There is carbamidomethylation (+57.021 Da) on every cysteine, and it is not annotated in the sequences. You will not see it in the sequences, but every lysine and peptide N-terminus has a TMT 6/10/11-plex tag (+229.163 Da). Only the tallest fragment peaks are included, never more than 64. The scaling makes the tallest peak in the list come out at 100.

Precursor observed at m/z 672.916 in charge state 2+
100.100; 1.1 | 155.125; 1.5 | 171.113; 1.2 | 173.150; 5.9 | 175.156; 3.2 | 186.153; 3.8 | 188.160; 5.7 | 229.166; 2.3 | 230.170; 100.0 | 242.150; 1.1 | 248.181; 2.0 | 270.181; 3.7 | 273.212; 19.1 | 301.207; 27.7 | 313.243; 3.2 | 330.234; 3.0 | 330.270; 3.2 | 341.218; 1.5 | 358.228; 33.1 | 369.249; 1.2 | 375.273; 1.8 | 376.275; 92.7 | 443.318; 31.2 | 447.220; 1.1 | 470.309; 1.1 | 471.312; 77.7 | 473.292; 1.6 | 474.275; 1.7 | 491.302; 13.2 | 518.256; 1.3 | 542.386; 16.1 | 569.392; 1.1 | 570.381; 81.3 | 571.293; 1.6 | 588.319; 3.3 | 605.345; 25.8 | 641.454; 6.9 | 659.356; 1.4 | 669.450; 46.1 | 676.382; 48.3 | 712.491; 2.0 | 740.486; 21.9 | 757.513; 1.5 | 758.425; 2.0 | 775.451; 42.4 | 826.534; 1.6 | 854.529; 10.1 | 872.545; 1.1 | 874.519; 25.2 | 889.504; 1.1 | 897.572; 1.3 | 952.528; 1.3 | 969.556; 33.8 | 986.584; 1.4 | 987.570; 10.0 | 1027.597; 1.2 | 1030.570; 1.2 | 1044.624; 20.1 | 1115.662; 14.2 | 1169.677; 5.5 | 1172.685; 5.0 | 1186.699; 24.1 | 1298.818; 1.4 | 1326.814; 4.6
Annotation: 230.170 [cleaved tag] | 376.275 [y1] | 570.381 [b4] | 471.312 [b3] | 676.382 [y4] | 669.450 [b5] | 775.451 [y5] | 969.556 [b8] | 358.228 [b2] | 443.318 [a3] | 301.207 [b1] | 605.345 [y3] | 874.519 [y6] | 740.486 [b6] | 1044.624 [y8] | 273.212 [a1] | 542.386 [a4] | 491.302 [y2] | 854.529 [b7] | 641.454 [a5] | 270.181 [internal-GLV] | 588.319 [y3-NH3] | 330.234 [a2] | 712.491 [a6] | 758.425 [y5-NH3] | 474.275 [y2-NH3] | 473.292 [y2-H2O] | 826.534 [a7] | 659.356 [y4-NH3] | 952.528 [b8-NH3] | 171.113 [internal-GL] | 1027.597 [y8-NH3] | 369.249 [internal-GLVV]
Peptide: AGLVVANDK
Probability: 99%
Mods: only the fixed ones
Formula: C54[13C]8H107N13[15N]2O17
Monoisotopic mass: 1343.8178 Da
Bond coverage: 8 of 8
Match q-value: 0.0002
Order taken from the database: none

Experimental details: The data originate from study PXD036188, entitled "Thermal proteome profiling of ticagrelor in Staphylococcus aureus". The sample was taken from Staphylococcus aureus. Proteolysis was carried out with trypsin. MS instrument: Q Exactive.